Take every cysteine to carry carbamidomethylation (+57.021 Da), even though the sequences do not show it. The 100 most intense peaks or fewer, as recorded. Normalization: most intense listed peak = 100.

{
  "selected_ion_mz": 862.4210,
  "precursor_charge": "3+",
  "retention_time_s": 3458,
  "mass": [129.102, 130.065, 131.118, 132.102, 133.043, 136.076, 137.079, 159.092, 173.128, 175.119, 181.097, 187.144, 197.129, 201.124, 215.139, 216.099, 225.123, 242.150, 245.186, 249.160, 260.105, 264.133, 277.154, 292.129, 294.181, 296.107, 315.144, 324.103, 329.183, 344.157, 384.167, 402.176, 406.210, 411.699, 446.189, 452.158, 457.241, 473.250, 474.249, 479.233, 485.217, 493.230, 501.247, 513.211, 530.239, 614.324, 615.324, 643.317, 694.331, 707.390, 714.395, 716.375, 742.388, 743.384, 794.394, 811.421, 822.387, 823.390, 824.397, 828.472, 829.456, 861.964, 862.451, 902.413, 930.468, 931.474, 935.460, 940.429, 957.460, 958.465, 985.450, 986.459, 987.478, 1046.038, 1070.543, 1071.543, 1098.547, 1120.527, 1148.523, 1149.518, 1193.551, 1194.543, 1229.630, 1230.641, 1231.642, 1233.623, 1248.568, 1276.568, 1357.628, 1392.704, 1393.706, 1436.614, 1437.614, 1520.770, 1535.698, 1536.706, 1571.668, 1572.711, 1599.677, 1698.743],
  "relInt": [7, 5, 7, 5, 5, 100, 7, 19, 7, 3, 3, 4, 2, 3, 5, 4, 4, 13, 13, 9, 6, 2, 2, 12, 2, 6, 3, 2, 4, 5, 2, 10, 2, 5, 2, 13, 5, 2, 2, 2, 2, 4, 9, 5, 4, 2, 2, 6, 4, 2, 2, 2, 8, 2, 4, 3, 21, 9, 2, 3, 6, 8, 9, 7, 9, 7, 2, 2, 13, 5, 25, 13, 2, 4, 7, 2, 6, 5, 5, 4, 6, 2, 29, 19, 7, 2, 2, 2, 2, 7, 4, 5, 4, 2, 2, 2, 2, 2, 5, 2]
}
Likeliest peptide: IQSGAWVCYQYPGYRGYQYIL (99%)
Backbone bonds with an ion: 11 of 20; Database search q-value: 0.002; From protein: Beta-crystallin A3 (CRYBA1, P05813); Taxon: Homo sapiens; Order not shown by the fragments: I1-Q2, G4-A5, P12-Y19
Ion assignments: 136.076: imm Y, 1229.630: y10, 159.092: imm W, 1230.641: y10 isotope, 242.150: b2, 452.158: int CYQ, 245.186: y2, 292.129: int YQ, 402.176: int SGAW, 249.160: int YI-CO, 742.388: b7, 902.413: b8, 137.079: imm Y isotope, 1392.704: y11, 1231.642: y10 2nd isotope, 643.317: b6, 296.107: int CY-CO, 1193.551: b10, 260.105: int VC, 132.102: y1, 344.157: int QSGA, 133.043: imm C(cam), 1120.527: y18-NH3²⁺, 457.241: b5, 225.123: b2-NH3, 1393.706: y11 isotope, 329.183: b3, 216.099: int QS, 694.331: int PGYRGY, 315.144: int GAW, 324.103: int CY, 714.395: a7, 277.154: int YI, 615.324: a6, 474.249: int PGYR, 1520.770: y12, 446.189: int WVC, 264.133: int YQ-CO

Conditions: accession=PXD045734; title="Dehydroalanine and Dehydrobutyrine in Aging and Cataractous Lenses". The sample is from Homo sapiens. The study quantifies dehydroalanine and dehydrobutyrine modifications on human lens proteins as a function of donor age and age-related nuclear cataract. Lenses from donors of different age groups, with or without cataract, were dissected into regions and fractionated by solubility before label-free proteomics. Sample conditions: material: lens fiber cells; extract: urea-insoluble fraction; lens region: outer nucleus. The proteins underwent trypsin digestion. Measured on Q Exactive (HCD).